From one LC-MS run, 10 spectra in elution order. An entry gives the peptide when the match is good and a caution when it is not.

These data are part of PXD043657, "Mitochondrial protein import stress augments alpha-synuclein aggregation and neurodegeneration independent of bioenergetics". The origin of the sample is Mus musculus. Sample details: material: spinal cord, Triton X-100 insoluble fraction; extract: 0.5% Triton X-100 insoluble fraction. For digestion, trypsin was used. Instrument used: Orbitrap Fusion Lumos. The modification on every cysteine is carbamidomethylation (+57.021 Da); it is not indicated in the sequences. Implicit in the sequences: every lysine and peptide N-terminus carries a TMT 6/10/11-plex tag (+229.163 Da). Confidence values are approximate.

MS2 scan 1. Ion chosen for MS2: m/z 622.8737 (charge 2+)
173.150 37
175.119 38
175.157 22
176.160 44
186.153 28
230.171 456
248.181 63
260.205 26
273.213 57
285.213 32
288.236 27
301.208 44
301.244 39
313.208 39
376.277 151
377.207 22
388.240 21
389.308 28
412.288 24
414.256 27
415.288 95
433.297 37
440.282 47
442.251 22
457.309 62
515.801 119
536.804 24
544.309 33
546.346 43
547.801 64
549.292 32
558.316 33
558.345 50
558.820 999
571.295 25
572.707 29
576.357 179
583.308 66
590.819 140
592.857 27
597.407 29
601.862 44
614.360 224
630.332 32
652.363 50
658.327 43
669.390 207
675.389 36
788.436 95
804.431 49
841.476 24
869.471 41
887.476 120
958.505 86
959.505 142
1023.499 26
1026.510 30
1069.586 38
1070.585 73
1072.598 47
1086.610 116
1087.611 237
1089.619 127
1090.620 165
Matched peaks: y1 +K (376.277) | y3 +AE (576.357) | y5 +PD (788.436) | b1 +A (301.208) | b2 +R (457.309) | b4 +PD (669.390) | b6 +AE (869.471) | y3-H2O (558.345) | b2-NH3 (440.282) | b4-NH3 (652.363) | a1 (273.213) | a6 (841.476) | precursor-NH3 2+ (614.360) | cleaved tag (230.171)
Possible peptides: {"ARPDAEK": "90%"}
PTMs: only the fixed ones
Mass error: +3.1 ppm
Cleavages seen: 4 of 6
Taxon: Mus musculus

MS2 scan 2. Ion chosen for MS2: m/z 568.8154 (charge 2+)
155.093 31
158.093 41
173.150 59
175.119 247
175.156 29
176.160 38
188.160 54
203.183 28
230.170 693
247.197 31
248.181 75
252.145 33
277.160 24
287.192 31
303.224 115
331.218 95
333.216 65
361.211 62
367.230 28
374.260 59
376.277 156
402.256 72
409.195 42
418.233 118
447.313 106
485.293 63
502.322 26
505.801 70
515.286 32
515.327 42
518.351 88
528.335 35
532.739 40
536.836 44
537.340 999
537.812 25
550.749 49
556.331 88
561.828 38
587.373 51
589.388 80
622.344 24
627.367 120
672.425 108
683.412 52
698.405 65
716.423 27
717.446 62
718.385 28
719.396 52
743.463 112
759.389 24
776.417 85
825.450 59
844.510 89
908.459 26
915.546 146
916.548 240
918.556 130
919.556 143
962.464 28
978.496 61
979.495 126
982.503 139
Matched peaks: y1 +R (175.119) | y6 (622.344) | y7 +P (719.396) | y8 +G (776.417) | b1 +M (361.211) | b2 +G (418.233) | b3 +P (515.286) | b7 (825.450) | y1-NH3 (158.093) | y4-NH3 (409.195) | y8-NH3 (759.389) | a1 (333.216) | cleaved tag (230.170)
Possible peptides: {"MGPPVGGHR": "90%"}
PTMs: only the fixed ones
Mass error: +3.4 ppm
Cleavages seen: 5 of 8
Taxon: Mus musculus

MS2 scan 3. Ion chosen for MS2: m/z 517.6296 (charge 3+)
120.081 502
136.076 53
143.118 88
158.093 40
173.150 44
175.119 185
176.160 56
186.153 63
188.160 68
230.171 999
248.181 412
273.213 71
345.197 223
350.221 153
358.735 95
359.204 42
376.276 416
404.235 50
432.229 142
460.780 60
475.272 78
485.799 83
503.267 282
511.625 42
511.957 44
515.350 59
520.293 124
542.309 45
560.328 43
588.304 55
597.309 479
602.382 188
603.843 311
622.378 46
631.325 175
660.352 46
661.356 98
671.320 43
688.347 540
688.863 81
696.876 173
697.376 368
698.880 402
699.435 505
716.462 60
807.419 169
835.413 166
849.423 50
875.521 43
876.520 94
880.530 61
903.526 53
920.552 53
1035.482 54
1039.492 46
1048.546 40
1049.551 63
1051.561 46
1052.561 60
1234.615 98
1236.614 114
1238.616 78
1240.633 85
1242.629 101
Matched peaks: y1 +K (376.276) | y4 +PSR (716.462) | y4 2+ (358.735) | y6 +GF (920.552) | y6 2+ (460.780) | y8 2+ +AQ (560.328) | y9 2+ +S (603.843) | b1 +D (345.197) | b2 +S (432.229) | b3 +A (503.267) | b4 +Q (631.325) | b5 +G (688.347) | b6 +F (835.413) | b9 2+ +PSR (588.304) | y2-NH3 (515.350) | y3-NH3 (602.382) | y4-NH3 (699.435) | y4-NH3 2+ (350.221) | y6-NH3 (903.526) | b5-NH3 (671.320) | a2 (404.235) | a3 (475.272) | a5 (660.352) | a6 (807.419) | precursor-H2O 3+ (511.625) | precursor-NH3 3+ (511.957) | imm. F (120.081) | cleaved tag (230.171)
Possible peptides: {"DSAQGFPSRK": "99%"}
PTMs: only the fixed ones
Mass error: +3.3 ppm
Cleavages seen: 7 of 9
Taxon: Mus musculus

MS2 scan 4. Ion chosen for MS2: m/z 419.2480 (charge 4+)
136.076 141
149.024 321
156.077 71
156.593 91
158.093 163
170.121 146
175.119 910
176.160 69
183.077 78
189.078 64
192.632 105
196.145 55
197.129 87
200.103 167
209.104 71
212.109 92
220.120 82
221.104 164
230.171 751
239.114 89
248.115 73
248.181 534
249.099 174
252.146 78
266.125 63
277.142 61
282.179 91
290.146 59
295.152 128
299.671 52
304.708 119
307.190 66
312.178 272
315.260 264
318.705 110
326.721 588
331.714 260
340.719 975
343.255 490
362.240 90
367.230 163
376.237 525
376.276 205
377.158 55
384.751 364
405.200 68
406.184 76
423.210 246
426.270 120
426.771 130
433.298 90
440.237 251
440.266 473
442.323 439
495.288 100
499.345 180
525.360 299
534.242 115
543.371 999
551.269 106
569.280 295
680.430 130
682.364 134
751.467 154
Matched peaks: y1 +R (175.119) | y2 +H (312.178) | y2 2+ (156.593) | y3 +Q (440.237) | y4 +E (569.280) | y5 +L (682.364) | b1 +I (343.255) | b2 +V (442.323) | b3 +T (543.371) | b4 +H (680.430) | b4 2+ (340.719) | b5 +A (751.467) | b5 2+ (376.237) | b6 2+ +Q (440.266) | y1-NH3 (158.093) | y2-NH3 (295.152) | y3-NH3 (423.210) | y3-NH3 2+ (212.109) | y4-H2O (551.269) | b3-H2O (525.360) | b4-H2O 2+ (331.714) | b5-H2O 2+ (367.230) | a1 (315.260) | int AQ (200.103) | int HA (209.104) | int TH-H2O (221.104) | int TH (239.114) | int QH (266.125) | int AQLL (426.270) | cleaved tag (230.171)
Possible peptides: {"IVTHAQLLEQHR": "99%"}
PTMs: only the fixed ones
Mass error: +3.2 ppm
Cleavages seen: 11 of 11
Taxon: Mus musculus

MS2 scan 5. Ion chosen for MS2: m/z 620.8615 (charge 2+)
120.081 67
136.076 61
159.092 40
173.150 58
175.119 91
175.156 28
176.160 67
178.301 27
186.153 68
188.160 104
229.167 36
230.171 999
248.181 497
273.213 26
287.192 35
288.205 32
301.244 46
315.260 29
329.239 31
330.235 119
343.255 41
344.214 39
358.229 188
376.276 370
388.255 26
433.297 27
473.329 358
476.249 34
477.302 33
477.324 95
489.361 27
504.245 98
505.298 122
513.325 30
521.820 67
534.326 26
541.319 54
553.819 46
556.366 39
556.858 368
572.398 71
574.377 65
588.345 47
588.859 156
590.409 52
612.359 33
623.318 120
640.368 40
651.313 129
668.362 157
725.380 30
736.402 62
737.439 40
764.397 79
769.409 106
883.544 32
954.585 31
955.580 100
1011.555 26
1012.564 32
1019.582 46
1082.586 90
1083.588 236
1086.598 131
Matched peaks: y1 +K (376.276) | y2 +T (477.324) | y3 +I (590.409) | b1 +G (287.192) | b2 +G (344.214) | b3 +C (504.245) | b4 +F (651.313) | b5 +I (764.397) | y3-H2O (572.398) | a3 (476.249) | a4 (623.318) | a5 (736.402) | imm. F (120.081) | cleaved tag (230.171)
Possible peptides: {"GGCFITK": "99%"}
PTMs: only the fixed ones
Mass error: +2.7 ppm
Cleavages seen: 6 of 6
Taxon: Mus musculus

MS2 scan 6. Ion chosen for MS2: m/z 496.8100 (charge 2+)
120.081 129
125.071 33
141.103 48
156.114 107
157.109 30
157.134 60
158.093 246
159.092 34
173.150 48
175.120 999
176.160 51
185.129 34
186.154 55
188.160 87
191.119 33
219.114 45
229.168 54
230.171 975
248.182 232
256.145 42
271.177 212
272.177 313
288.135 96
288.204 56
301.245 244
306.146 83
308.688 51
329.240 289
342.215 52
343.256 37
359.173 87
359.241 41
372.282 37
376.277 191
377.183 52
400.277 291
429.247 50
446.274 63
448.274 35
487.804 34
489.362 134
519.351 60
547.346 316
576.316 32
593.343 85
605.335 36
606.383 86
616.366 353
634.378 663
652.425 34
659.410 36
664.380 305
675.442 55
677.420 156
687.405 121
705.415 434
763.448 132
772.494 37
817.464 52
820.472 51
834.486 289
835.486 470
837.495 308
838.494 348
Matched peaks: y1 +R (175.120) | y2 +L (288.204) | y3 +A (359.241) | y4 +S (446.274) | y5 +F (593.343) | y6 +A (664.380) | b1 +V (329.240) | b2 +A (400.277) | b3 +F (547.346) | b4 +S (634.378) | b5 +A (705.415) | y1-H2O (157.109) | y1-NH3 (158.093) | y2-NH3 (271.177) | y3-NH3 (342.215) | y4-NH3 (429.247) | y5-NH3 (576.316) | b4-H2O (616.366) | b5-H2O (687.405) | a1 (301.245) | a2 (372.282) | a3 (519.351) | a4 (606.383) | a5 (677.420) | precursor-H2O 2+ (487.804) | int AL-CO (157.134) | int AL (185.129) | int AF-CO (191.119) | int AF (219.114) | int AFS-H2O (288.135) | int AFS (306.146) | int AFSA (377.183) | imm. F (120.081) | cleaved tag (230.171)
Possible peptides: {"VAFSALR": "70%", "VAFSAIR": "30%"}

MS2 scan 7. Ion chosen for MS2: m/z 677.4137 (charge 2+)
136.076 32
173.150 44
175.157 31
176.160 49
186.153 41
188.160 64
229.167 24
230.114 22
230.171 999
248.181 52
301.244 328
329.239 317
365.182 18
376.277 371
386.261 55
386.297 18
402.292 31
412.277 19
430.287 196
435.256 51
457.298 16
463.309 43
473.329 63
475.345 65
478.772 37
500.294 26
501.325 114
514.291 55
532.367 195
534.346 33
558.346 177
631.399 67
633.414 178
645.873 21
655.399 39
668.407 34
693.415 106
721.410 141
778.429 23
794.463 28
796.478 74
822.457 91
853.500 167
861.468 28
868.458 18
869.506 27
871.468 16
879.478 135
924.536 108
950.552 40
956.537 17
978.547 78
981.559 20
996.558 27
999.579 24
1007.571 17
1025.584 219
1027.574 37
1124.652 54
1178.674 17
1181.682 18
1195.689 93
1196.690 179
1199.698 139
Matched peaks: y1 +K (376.277) | y2 +V (475.345) | y3 +G (532.367) | y4 +T (633.414) | y5 +Y (796.478) | y6 +G (853.500) | y7 +A (924.536) | y8 +T (1025.584) | b1 +V (329.239) | b2 +T (430.287) | b3 +A (501.325) | b4 +G (558.346) | b5 +Y (721.410) | b6 +T (822.457) | b7 +G (879.478) | b8 +V (978.547) | y8-H2O (1007.571) | b2-H2O (412.277) | b7-H2O (861.468) | a1 (301.244) | a2 (402.292) | a3 (473.329) | a5 (693.415) | a6 (794.463) | a8 (950.552) | precursor-H2O 2+ (668.407) | int TAG (230.114) | imm. Y (136.076) | cleaved tag (230.171)
Possible peptides: {"VTAGYTGVK": "99%"}
PTMs: only the fixed ones
Mass error: +4.4 ppm
Cleavages seen: 8 of 8
Taxon: Mus musculus
Looks chimeric with: RPISADSAIM(+15.99)NPASK (3+), giving y2 (463.309) | y3 (534.346) | y4 (631.399) | b6 (869.506) | b7 (956.537) | b8 (1027.574)

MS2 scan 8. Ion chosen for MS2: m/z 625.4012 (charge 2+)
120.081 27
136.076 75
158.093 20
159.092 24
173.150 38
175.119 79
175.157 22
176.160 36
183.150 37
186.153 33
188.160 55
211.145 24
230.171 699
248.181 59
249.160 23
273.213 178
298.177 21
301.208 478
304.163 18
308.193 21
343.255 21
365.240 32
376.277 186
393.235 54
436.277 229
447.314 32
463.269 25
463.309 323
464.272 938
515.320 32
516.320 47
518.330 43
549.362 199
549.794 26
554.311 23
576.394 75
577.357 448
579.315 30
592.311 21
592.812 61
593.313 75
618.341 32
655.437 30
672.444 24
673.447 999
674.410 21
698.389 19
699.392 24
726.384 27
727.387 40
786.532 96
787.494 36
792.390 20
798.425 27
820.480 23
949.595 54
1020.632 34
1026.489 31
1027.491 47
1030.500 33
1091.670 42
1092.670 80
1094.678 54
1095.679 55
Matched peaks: y1 +K (376.277) | y2 +S (463.309) | y3 +I (576.394) | y4 +P (673.447) | y5 +I (786.532) | y6 +Y (949.595) | b1 +A (301.208) | b2 +Y (464.272) | b3 +I (577.357) | b4 +P (674.410) | b5 +I (787.494) | y4-H2O (655.437) | a1 (273.213) | a2 (436.277) | a3 (549.362) | int IP-CO (183.150) | int IP (211.145) | int PIS (298.177) | imm. Y (136.076) | cleaved tag (230.171)
Possible peptides: {"AYIPISK": "99%"}
PTMs: only the fixed ones
Mass error: +2.5 ppm
Cleavages seen: 6 of 6
Taxon: Mus musculus

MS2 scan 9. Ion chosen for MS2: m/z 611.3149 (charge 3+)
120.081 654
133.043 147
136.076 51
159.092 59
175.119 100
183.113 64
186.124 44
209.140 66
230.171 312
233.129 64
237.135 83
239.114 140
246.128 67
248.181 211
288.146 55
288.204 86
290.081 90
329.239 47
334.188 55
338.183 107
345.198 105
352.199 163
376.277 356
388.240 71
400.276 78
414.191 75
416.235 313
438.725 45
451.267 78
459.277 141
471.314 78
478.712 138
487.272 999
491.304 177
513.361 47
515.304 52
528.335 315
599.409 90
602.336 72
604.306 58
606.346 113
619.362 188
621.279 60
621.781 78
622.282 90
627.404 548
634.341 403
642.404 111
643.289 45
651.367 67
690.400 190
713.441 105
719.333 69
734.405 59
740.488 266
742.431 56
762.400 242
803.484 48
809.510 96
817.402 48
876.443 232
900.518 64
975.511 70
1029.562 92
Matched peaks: y5 (643.289) | b1 +D (345.198) | b2 +A (416.235) | b3 +A (487.272) | b4 +F (634.341) | b5 +Q (762.400) | b6 +N (876.443) | b7 +V (975.511) | a2 (388.240) | a3 (459.277) | a4 (606.346) | a5 (734.405) | int LTH-H2O (334.188) | int THV (338.183) | int LTH (352.199) | int VLTH (451.267) | imm. F (120.081) | imm. C(cam) (133.043) | cleaved tag (230.171)
Possible peptides: {"DAAFQNVLTHVCLD": "99%"}
PTMs: only the fixed ones
Mass error: +5.0 ppm
Cleavages seen: 8 of 13
Taxon: Mus musculus
Looks chimeric with: VAAGVLCELAQDK (3+), giving y1 (376.277) | b2 (400.276) | b3 (471.314) | y2 (491.304) | b4 (528.335) | y3 (619.362) | b5 (627.404) | y4 (690.400) | b6 (740.488) | y5 (803.484) | b7 (900.518) | b8 (1029.562)

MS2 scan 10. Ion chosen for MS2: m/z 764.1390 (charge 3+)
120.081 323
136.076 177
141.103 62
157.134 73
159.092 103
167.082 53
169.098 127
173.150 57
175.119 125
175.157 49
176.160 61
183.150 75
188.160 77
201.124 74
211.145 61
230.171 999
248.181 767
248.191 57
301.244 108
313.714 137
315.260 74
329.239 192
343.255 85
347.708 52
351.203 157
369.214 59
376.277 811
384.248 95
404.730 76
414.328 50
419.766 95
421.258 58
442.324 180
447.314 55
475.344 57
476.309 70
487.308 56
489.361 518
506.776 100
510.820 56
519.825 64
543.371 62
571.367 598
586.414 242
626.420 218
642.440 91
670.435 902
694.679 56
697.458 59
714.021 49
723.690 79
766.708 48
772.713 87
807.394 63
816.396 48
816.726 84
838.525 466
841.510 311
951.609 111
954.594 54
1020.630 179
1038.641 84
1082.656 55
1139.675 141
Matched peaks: y1 +K (376.277) | y2 +L (489.361) | y3 +H (626.420) | y3 2+ (313.714) | y4 +A (697.458) | y6 +GS (841.510) | y6 2+ (421.258) | y7 +I (954.594) | y9 +GA (1082.656) | y10 +G (1139.675) | b1 +V (329.239) | b2 +L (442.324) | b3 +E (571.367) | b4 +V (670.435) | b6 +PA (838.525) | b7 +L (951.609) | b8 +S (1038.641) | b8-H2O (1020.630) | a1 (301.244) | a2 (414.328) | a3 (543.371) | a4 (642.440) | int PA-CO (141.103) | int PA (169.098) | int LS (201.124) | int PALS (369.214) | cleaved tag (230.171)
Possible peptides: {"VLEVPALSLGGAIGSAHLK": "99%"}
PTMs: only the fixed ones
Mass error: +5.5 ppm
Cleavages seen: 15 of 18
Taxon: Mus musculus